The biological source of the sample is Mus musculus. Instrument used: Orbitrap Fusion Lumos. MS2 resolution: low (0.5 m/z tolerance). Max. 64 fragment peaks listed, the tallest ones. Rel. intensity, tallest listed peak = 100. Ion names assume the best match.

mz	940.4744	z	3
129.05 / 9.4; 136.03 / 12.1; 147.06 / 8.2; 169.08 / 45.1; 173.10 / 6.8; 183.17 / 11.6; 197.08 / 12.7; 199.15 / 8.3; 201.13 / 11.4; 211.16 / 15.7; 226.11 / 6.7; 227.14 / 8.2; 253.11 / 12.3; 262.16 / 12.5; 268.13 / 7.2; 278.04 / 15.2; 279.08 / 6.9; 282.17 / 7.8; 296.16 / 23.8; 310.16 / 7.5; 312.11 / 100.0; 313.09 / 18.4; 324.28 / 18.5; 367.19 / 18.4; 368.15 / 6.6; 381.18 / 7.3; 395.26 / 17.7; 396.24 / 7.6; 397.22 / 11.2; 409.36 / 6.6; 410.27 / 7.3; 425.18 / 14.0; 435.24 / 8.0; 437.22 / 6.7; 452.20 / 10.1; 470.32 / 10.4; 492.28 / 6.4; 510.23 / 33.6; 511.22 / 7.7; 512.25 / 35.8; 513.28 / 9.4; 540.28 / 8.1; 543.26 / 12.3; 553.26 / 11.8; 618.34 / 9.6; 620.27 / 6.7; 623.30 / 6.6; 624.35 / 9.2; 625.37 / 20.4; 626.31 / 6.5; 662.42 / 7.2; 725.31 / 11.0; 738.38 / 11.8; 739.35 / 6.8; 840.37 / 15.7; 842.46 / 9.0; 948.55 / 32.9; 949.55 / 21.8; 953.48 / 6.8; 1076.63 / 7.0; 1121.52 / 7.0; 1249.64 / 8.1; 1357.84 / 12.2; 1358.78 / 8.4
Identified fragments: y1 +K (147.06), y2 +D (262.16), y3 +Y (425.18), y4 +S (512.25), y5 +I (625.37), y8 +PLL (948.55), y9 +Q (1076.63), y12 +PAL (1357.84), y23+++ (842.46), b2 +[Ammonia-loss]-QS (199.15), b3 +P (296.16), b4 +V (395.26), b5 +D (510.23), b6 +I (623.30), b6++ (312.11), y1-H2O (129.05), b3-H2O (278.04), b5-H2O (492.28), a3 (268.13), a4 (367.19), y6 or b7 (738.38), Imm-Y (136.03), b5 isotope (511.22), y4 isotope (513.28), y5 isotope (626.31), y8 isotope (949.55), y12 isotope (1358.78)
Best match: [Ammonia-loss]-QSPVDIDTATAQHDPALQPLLISYDK (high, 99%)
Elemental formula: C125H195N31O43 | Calculated monoisotopic mass: 2818.4025 Da | Error: -0.4 ppm | Intensity explained: 55% | Source protein: Carbonic anhydrase 2 (Ca2, P00920) | Order taken from the database: Q1-S2, D7-D14, P15-L17, P19-L21